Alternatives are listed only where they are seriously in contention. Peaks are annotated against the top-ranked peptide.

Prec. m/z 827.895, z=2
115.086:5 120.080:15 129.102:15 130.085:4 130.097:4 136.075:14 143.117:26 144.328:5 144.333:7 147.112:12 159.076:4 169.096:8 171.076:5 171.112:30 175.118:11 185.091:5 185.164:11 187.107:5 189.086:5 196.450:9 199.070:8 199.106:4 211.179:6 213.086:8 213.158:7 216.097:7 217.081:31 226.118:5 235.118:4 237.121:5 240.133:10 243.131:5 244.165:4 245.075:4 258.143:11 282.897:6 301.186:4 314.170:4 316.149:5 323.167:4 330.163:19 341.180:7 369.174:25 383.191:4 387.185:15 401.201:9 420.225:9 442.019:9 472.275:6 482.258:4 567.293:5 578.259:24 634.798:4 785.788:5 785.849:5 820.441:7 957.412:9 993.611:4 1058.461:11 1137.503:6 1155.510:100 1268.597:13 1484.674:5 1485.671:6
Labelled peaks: 147.112 -> y1, 420.225 -> y3, 567.293 -> y4, 957.412 -> y7, 1058.461 -> y8, 1155.510 -> y9, 578.259 -> y9^2+, 1268.597 -> y10, 634.798 -> y10^2+, 1484.674 -> y12, 171.112 -> b2, 258.143 -> b3, 387.185 -> b4, 129.102 -> y1-H2O, 130.085 -> y1-NH3, 1137.503 -> y9-H2O, 240.133 -> b3-H2O, 369.174 -> b4-H2O, 482.258 -> b5-H2O, 143.117 -> a2, 169.096 -> VS-H2O internal, 187.107 -> VS internal, 189.086 -> SE-CO internal, 199.070 -> SE-H2O internal, 199.106 -> PT internal, 217.081 -> SE internal, 243.131 -> EL internal, 316.149 -> VSE internal, 330.163 -> SEL internal, 120.080 -> Imm-F, 1485.671 -> y12 M+1
Ranked matches: {"AVSELPTEC(+57.02)TFC(+57.02)LK": 0.99}
Mods: carbamidomethylation on C9 and carbamidomethylation on C12
Elemental formula: C71H115N17O24S2
Share of listed intensity explained: 69%
Source protein: Zinc finger TRAF-type-containing protein 1 (ZFTRAF1, A0A671U717)
Residues: 145-158
Residues whose order the peaks leave open: A1-V2, E8-T10, C12-L13

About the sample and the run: The specimen is from Sparus aurata. Sample conditions: material: skin mucus; treatment: repeated net-handling. Digestion of the proteins employed trypsin. MS instrument: Q Exactive.